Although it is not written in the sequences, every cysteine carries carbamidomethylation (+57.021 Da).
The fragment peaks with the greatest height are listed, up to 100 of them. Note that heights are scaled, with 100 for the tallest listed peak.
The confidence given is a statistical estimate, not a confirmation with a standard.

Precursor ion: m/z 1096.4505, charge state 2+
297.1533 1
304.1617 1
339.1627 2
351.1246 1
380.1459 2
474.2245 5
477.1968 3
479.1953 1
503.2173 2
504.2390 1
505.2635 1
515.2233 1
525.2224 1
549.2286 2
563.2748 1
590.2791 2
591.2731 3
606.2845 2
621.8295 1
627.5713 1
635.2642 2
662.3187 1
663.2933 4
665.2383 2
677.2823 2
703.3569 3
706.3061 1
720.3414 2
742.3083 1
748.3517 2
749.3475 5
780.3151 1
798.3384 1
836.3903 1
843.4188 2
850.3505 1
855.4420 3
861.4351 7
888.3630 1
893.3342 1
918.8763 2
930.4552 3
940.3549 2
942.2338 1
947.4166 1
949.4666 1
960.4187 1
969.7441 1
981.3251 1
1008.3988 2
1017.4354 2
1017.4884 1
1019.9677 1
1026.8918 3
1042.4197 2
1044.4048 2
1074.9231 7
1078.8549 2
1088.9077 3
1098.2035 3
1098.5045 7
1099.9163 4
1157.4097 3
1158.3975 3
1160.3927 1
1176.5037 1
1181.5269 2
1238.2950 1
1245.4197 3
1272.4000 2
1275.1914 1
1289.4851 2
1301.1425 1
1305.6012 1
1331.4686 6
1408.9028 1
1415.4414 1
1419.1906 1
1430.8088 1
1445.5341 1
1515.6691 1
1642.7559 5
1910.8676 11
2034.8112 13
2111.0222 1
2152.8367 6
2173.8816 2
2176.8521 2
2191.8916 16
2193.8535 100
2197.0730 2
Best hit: ASPTYDLISSGCCQDETCK, 0.90
Modifications: only the fixed ones
Elemental formula: C87H138N24O36S3
Calculated mass: 2190.8868 Da
Mass error: -0.1 ppm
Matched intensity: 16%
Bond coverage: 7 of 18
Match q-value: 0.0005
Protein: CUB and zona pellucida-like domain-containing protein 1 (Cuzd1, P70412)
Position in protein: 451-469
Peptide ends: one end was not made by the enzyme
Residues the ladder does not order: A1-S2, P3-D6, G11-C12, Q14-K19
Peak identities: 780.32 y6, 940.35 y7, 1157.41 y9, 1331.47 y11, 1017.44 y17²⁺, 635.26 b6, 748.35 b7, 861.44 b8, 1008.40 y17-H2O²⁺, 339.16 b4-H2O, 843.42 b8-H2O, 930.46 b9-H2O, 1017.49 b10-H2O, 2191.89 prec

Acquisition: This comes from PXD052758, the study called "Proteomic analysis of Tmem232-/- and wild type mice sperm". Origin (species): Mus musculus. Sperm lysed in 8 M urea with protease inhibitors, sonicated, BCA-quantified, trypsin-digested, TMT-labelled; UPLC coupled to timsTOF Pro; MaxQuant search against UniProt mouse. The sample: material: sperm from caudal epididymis; time: 8 weeks old; multiplexed genotypes: Tmem232 knockout and wild type. Protease for the digest: trypsin. Instrument | timsTOF Pro. The peak lists were processed by MaxQuant, which moves fragments of known charge to their 1+ m/z.